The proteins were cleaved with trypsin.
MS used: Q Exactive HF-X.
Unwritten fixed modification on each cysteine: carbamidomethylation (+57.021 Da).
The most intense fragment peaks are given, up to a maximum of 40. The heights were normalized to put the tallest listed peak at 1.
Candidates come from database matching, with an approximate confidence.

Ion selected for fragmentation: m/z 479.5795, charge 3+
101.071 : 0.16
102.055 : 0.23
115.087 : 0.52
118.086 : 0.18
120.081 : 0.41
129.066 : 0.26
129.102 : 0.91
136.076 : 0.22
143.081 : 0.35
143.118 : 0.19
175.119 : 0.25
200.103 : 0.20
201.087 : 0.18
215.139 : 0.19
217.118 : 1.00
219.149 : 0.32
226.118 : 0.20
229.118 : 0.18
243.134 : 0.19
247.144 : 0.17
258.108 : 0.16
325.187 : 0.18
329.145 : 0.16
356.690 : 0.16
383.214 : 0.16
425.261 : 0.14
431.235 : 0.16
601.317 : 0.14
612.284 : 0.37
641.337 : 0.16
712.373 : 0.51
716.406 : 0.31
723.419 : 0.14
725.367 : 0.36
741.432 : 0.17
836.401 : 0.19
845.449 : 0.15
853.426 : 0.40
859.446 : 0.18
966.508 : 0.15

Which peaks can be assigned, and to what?
imm(Q) (101.07), imm(E) (102.06), a2 (115.09), b2 (143.08), y1 (175.12), b3 (200.10), int GAE (258.11), int AGAE (329.15), y3 (383.21), y5 (612.28), y6 (725.37), y7-NH3 (836.40), y7 (853.43), y8 (966.51)

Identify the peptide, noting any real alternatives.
{"AAGAEAIQINDAHR": "almost certain, 99%"}

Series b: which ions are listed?
b2 and b3.

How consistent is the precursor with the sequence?
m/z calculated: 479.5795. Resulting error: -0.1 ppm.

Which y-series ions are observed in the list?
y1, y3, y5, y6, y7 and y8.

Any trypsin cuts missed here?
Zero.